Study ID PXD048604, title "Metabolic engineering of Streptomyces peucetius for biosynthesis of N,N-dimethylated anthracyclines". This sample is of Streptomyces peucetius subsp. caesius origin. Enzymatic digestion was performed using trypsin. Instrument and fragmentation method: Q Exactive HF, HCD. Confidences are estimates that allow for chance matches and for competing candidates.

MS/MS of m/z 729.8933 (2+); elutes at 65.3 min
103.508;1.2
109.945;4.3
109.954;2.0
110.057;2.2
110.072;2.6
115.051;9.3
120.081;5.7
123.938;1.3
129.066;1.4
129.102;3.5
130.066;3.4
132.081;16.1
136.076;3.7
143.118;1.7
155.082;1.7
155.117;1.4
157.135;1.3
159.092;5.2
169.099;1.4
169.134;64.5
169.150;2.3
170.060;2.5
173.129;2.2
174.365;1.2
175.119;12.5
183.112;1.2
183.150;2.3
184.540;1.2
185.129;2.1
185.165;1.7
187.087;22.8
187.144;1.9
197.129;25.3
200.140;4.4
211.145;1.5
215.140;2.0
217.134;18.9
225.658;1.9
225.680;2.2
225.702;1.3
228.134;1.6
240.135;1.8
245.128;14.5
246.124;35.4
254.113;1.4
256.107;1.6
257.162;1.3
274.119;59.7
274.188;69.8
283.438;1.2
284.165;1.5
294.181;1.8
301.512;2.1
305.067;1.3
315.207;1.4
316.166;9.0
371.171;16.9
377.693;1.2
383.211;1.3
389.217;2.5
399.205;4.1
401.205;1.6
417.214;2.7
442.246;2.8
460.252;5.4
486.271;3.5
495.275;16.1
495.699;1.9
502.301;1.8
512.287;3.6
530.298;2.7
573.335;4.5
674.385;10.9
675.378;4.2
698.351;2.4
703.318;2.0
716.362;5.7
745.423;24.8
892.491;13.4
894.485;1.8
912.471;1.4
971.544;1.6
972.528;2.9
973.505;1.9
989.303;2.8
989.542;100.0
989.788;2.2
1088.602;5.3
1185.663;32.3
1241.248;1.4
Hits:
#1 SWPVPFATLADVR, 0.99
PTMs: none
Error: +3.7 ppm
Matched intensity: 79%
Labelled peaks: [(175.119, "y1 +R"), (274.188, "y2 +V"), (389.217, "y3 +D"), (460.252, "y4 +A"), (573.335, "y5 +L"), (674.385, "y6 +T"), (745.423, "y7 +A"), (892.491, "y8 +F"), (989.542, "y9 +P"), (495.275, "y9^2+"), (1088.602, "y10 +V"), (1185.663, "y11 +P"), (274.119, "b2 +SW"), (371.171, "b3 +P"), (257.162, "y2-NH3"), (442.246, "y4-H2O"), (486.271, "y9-H2O^2+"), (256.107, "b2-H2O"), (246.124, "a2"), (157.135, "internal-LA-CO"), (169.134, "internal-PV-CO"), (185.129, "internal-LA"), (187.144, "internal-TL-CO"), (197.129, "internal-PV"), (215.140, "internal-TL"), (217.134, "internal-PF-CO"), (245.128, "internal-PF"), (294.181, "internal-PVP"), (316.166, "internal-PFA"), (401.205, "internal-TLAD"), (417.214, "internal-PFAT"), (512.287, "internal-PVPFA"), (530.298, "internal-PFATL"), (120.081, "imm. F"), (159.092, "imm. W")]